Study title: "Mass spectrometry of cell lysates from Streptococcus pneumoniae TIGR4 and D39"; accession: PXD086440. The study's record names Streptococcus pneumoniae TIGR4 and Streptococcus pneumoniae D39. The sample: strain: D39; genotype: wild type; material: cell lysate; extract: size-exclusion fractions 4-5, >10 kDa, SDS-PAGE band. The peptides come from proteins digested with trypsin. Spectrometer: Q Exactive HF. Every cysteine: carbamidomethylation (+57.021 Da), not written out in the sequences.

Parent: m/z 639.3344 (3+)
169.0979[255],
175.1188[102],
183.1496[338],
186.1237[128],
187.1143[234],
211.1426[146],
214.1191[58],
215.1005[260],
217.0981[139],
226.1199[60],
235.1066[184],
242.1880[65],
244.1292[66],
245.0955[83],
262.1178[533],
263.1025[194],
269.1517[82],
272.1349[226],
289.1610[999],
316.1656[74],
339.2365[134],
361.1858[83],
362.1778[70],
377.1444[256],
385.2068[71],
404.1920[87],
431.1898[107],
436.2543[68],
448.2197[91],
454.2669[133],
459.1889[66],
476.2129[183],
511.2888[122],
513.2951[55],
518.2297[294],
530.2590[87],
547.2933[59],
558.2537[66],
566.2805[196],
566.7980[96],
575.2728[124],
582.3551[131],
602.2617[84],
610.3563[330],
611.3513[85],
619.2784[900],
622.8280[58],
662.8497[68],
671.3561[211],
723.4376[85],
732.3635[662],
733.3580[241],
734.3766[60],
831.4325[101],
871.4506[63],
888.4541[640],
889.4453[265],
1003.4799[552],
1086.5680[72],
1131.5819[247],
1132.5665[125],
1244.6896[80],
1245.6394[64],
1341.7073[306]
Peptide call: VDFNVPLKDGVITNDNR [99%]
Mass error: +0.7 ppm | Bonds covered: 14 of 16 | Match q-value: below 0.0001 | Measured neutral mass: 1914.981 Da | Residues the ladder does not order: V1-D2, F3-N4
Peak labels: {"y_1 +R": 175.12, "y_2 +N": 289.16, "y_3 +D": 404.19, "y_4 +N": 518.23, "y_5 +T": 619.28, "y_6 +I": 732.36, "y_7 +V": 831.43, "y_8 +G": 888.45, "y_9 +D": 1003.48, "y_10 +K": 1131.58, "y_10^2": 566.28, "y_11^2 +L": 622.83, "y_12 +P": 1341.71, "y_12^2": 671.36, "b_2 +VD": 215.10, "b_4 +FN": 476.21, "b_5 +V": 575.27, "b_16^2": 871.45, "y_2-NH3": 272.13, "y_5-NH3": 602.26, "y_12-NH3^2": 662.85, "b_4-NH3": 459.19, "b_5-NH3": 558.25, "a_4": 448.22, "int. PL-CO": 183.15, "int. NV-CO": 186.12, "int. PL": 211.14, "int. NV": 214.12, "int. DF-CO": 235.11, "int. LK": 242.19, "int. KD": 244.13, "int. FN": 262.12, "int. DF": 263.10, "int. PLK": 339.24, "int. FNV": 361.19, "int. DFN": 377.14, "int. DGVI": 385.21, "int. PLKD": 454.27, "int. PLKDG": 511.29, "int. PLKDGV": 610.36}